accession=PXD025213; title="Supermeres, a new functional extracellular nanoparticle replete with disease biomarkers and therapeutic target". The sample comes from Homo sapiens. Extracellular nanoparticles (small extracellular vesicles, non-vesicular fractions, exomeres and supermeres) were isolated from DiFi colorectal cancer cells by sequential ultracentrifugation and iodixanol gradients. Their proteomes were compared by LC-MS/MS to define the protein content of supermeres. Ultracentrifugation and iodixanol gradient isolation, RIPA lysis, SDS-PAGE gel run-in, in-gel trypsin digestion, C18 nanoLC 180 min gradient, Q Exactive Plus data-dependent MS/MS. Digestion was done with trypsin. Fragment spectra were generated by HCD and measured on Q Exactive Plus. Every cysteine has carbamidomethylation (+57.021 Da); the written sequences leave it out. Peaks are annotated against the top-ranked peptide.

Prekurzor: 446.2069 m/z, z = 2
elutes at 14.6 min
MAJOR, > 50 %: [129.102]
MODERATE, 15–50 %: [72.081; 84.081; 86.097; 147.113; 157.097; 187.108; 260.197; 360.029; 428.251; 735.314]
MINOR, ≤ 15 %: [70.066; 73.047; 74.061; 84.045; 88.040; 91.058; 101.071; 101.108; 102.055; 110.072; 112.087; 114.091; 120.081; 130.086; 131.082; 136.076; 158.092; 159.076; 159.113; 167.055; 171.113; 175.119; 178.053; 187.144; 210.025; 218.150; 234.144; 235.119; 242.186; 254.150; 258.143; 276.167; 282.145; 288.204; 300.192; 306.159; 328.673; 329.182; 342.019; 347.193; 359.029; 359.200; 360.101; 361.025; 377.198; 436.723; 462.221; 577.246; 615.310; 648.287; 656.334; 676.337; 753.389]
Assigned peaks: y1 +K (147.113); y2 +A (218.150); y3 +E (347.193); y4 +D (462.221); y5 +D (577.246); y6 +A (648.287); y7 +S (735.314); b2 +GV (157.097); y1-NH3 (130.086); y3-H2O (329.182); a2 (129.102); int SA-CO (131.082); int SA (159.076); int VS-CO (159.113); int VS (187.108); int VSA (258.143); int DDE (360.101); Imm-V (72.081); Imm-E-H2O (84.045); Imm-K-NH3 (84.081); Imm-D (88.040); Imm-K (101.108); Imm-E (102.055)
First choice: GVSADDEAK
Conf.: confident, 99%
Modifications: none | Molecular formula: C35H58N10O17 | Calculated mass: 890.3981 Da | Precursor mass error: +1.2 ppm | Intensity explained: 55% | Cleavages seen: 7 of 8 | Source protein: Nephronectin (NPNT, Q6UXI9) | Location: 404-412 | Species: Homo sapiens | Neutral mass: 890.399 Da | Order not shown by the fragments: G1-V2